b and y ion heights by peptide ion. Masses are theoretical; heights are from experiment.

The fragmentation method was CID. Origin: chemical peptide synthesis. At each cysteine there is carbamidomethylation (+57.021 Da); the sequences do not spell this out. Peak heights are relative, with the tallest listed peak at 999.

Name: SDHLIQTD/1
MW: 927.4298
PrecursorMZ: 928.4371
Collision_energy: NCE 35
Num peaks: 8
340.125 180 b_3
453.209 490 b_4
566.293 999 b_5
589.319 30 y_5
694.352 749 b_6
726.378 280 y_6
795.400 669 b_7
841.405 30 y_7

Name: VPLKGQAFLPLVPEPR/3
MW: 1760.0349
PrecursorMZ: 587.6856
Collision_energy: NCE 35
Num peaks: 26
249.637 40 y_4 2+
272.172 100 y_2
299.171 10 y_5 2+
310.213 110 b_3
404.240 999 y_7 2+
421.250 70 b_8 2+
438.307 20 b_4
460.782 100 y_8 2+
477.792 410 b_9 2+
498.267 879 y_4
526.319 90 b_10 2+
534.316 10 y_9 2+
569.835 30 y_10 2+
597.336 170 y_5
623.388 60 b_6
632.395 589 b_12 2+
694.425 70 b_7
710.420 70 y_6
745.443 110 b_14 2+
782.964 20 y_14 2+
807.472 719 y_7
831.490 20 y_15 2+
841.493 110 b_8
920.556 20 y_8
954.577 609 b_9
1263.782 10 b_12

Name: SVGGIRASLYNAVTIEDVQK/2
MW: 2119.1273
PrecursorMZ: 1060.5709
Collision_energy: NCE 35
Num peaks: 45
374.240 151 y_3
414.235 45 b_5
489.267 348 y_4
502.780 61 b_10 2+
558.798 15 y_10 2+
559.801 61 b_11 2+
570.336 91 b_6
595.320 76 b_12 2+
618.309 303 y_5
640.330 45 y_11 2+
641.373 106 b_7
644.854 45 b_13 2+
695.378 76 b_14 2+
728.405 61 b_8
731.393 151 y_6
740.388 30 y_13 2+
751.920 61 b_15 2+
816.441 166 b_16 2+
832.441 454 y_7
841.489 242 b_9
853.957 30 y_15 2+
873.955 45 b_17 2+
910.499 106 y_16 2+
923.489 151 b_18 2+
931.509 242 y_8
939.010 136 y_17 2+
967.521 560 y_18 2+
987.518 182 b_19 2+
1002.547 136 y_9
1004.552 333 b_10
1017.055 182 y_19 2+
1116.589 76 y_10
1118.595 197 b_11
1189.632 197 b_12
1279.653 76 y_11
1288.701 999 b_13
1389.749 272 b_14
1392.737 61 y_12
1479.769 182 y_13
1502.833 651 b_15
1550.806 182 y_14
1631.875 439 b_16
1746.902 500 b_17
1845.970 348 b_18
1974.029 61 b_19

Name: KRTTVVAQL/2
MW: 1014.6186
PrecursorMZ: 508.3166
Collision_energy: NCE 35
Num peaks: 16
260.160 90 y_2
285.203 30 b_2
331.198 60 y_3
343.221 30 b_6 2+
378.740 70 b_7 2+
386.251 30 b_3
430.266 50 y_4
442.769 999 b_8 2+
444.269 10 y_8 2+
487.299 30 b_4
586.367 110 b_5
685.436 340 b_6
731.430 10 y_7
756.473 480 b_7
884.531 60 b_8
887.531 180 y_8

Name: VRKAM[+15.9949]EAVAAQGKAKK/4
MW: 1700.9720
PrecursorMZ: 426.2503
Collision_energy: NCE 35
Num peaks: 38
128.592 153 b_2 2+
147.113 47 y_1
256.177 24 b_2
266.184 24 y_5 2+
301.676 12 b_5 2+
324.848 24 b_9 3+
330.214 59 y_6 2+
346.245 106 y_3
348.527 165 b_10 3+
365.732 59 y_7 2+
367.552 24 y_11 3+
384.272 47 b_3
391.213 24 b_11 3+
401.716 270 b_7 2+
410.220 588 b_12 3+
416.564 47 y_12 3+
450.785 71 y_9 2+
451.250 223 b_8 2+
455.309 35 b_4
474.340 12 y_4
476.598 141 b_14 3+
482.941 35 y_14 3+
486.303 47 y_10 2+
486.768 470 b_9 2+
519.296 999 b_15 3+
522.287 282 b_10 2+
531.361 259 y_5
534.975 35 y_15 3+
550.825 47 y_11 2+
586.316 47 b_11 2+
602.344 12 b_5
614.827 47 b_12 2+
624.342 24 y_12 2+
678.874 47 b_13 2+
714.393 118 b_14 2+
730.457 12 y_7
802.424 12 b_7
901.492 35 b_8

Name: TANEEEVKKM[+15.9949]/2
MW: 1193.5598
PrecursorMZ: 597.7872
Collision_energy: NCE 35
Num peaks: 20
287.135 21 b_3
294.148 170 y_2
390.202 21 y_6 2+
416.178 117 b_4
422.243 244 y_3
451.217 21 b_8 2+
454.723 32 y_7 2+
511.745 999 y_8 2+
515.264 159 b_9 2+
521.312 330 y_4
545.220 64 b_5
547.263 106 y_9 2+
650.354 202 y_5
674.263 42 b_6
773.331 106 b_7
779.397 308 y_6
901.426 21 b_8
908.439 96 y_7
1022.482 149 y_8
1029.521 170 b_9

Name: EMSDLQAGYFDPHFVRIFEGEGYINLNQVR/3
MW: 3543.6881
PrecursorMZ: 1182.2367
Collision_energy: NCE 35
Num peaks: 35
516.289 13 y_4
704.292 13 b_6
743.416 52 y_6
775.329 26 b_7
826.426 26 y_14 2+
832.351 13 b_8
856.500 39 y_7
904.476 65 y_15 2+
947.433 39 b_16 2+
954.010 65 y_16 2+
995.414 39 b_9
1003.975 39 b_17 2+
1019.563 39 y_8
1027.545 91 y_17 2+
1076.585 78 y_9
1077.509 117 b_18 2+
1096.074 130 y_18 2+
1142.482 91 b_10
1144.600 999 y_19 2+
1170.541 65 b_20 2+
1202.114 52 y_20 2+
1205.627 13 y_10
1257.509 65 b_11
1262.649 52 y_11
1263.573 91 b_22 2+
1275.648 117 y_21 2+
1391.691 52 y_12
1401.647 13 b_24 2+
1421.209 234 y_24 2+
1458.668 39 b_25 2+
1485.238 65 y_25 2+
1491.621 26 b_13
1538.760 26 y_13
1636.261 26 b_28 2+
1737.758 13 b_15

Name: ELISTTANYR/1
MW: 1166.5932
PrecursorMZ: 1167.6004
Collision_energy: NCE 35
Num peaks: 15
338.182 40 y_2
356.218 40 b_3
443.250 30 b_4
452.225 50 y_3
523.262 140 y_4
544.298 30 b_5
624.310 160 y_5
645.345 20 b_6
716.383 40 b_7
725.358 130 y_6
812.390 150 y_7
830.425 30 b_8
925.474 40 y_8
993.489 70 b_9
1038.558 999 y_9

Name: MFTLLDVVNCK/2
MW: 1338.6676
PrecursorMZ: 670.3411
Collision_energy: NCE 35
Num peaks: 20
279.116 150 b_2
307.143 100 y_2
380.164 150 b_3
421.186 966 y_3
493.248 133 b_4
520.255 450 y_4
531.287 83 y_9 2+
604.821 50 y_10 2+
606.332 366 b_5
619.323 216 y_5
721.359 133 b_6
734.350 999 y_6
820.427 300 b_7
847.434 649 y_7
919.496 549 b_8
960.518 283 y_8
1033.539 100 b_9
1061.566 633 y_9
1193.569 33 b_10
1208.634 33 y_10

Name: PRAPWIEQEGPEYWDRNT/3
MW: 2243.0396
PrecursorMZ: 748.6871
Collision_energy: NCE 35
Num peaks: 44
254.161 73 b_2
304.669 59 b_5 2+
325.198 59 b_3
346.162 44 y_5 2+
361.211 29 b_6 2+
390.210 220 y_3
425.732 206 b_7 2+
427.693 59 y_6 2+
489.761 235 b_8 2+
492.215 59 y_7 2+
505.237 338 y_4
540.741 837 y_8 2+
554.283 690 b_9 2+
569.252 455 y_9 2+
582.793 676 b_10 2+
608.330 367 b_5
631.320 206 b_11 2+
633.773 250 y_10 2+
691.316 778 y_5
695.841 808 b_12 2+
697.802 544 y_11 2+
721.414 999 b_6
762.323 103 y_12 2+
777.373 308 b_13 2+
818.866 88 y_13 2+
850.457 602 b_7
854.379 500 y_6
870.412 544 b_14 2+
911.905 132 y_14 2+
927.926 220 b_15 2+
960.432 250 y_15 2+
978.516 587 b_8
983.422 176 y_7
995.950 206 y_16 2+
1005.977 485 b_16 2+
1062.998 279 b_17 2+
1074.001 73 y_17 2+
1080.474 470 y_8
1107.558 573 b_9
1137.496 470 y_9
1164.580 411 b_10
1266.539 132 y_10
1394.597 44 y_11
1523.640 15 y_12

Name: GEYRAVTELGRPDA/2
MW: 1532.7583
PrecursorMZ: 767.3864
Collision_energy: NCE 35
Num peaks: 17
302.135 20 y_3
506.236 20 b_4
510.261 10 b_9 2+
515.257 20 y_5
577.273 10 b_5
616.823 190 b_11 2+
628.341 80 y_6
665.349 40 b_12 2+
674.354 999 y_12 2+
676.341 30 b_6
722.863 549 b_13 2+
858.432 50 y_8
906.432 100 b_8
957.500 30 y_9
1019.516 30 b_9
1028.537 60 y_10
1076.537 10 b_10

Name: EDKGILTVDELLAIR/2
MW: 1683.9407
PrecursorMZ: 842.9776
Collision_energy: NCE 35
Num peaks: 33
288.203 40 y_2
359.240 90 y_3
373.172 20 b_3
379.208 20 b_7 2+
430.193 50 b_4
472.324 100 y_4
515.301 50 y_9 2+
543.277 160 b_5
585.408 70 y_5
607.319 10 b_11 2+
628.385 50 y_11 2+
656.361 170 b_6
656.895 90 y_12 2+
663.861 30 b_12 2+
699.380 90 b_13 2+
714.451 330 y_6
720.943 599 y_13 2+
755.922 50 b_14 2+
757.409 120 b_7
778.456 250 y_14 2+
829.478 460 y_7
856.477 40 b_8
928.546 400 y_8
971.504 110 b_9
1029.594 999 y_9
1100.547 20 b_10
1142.678 999 y_10
1213.631 50 b_11
1255.762 110 y_11
1312.783 330 y_12
1326.715 70 b_12
1397.752 40 b_13
1510.836 50 b_14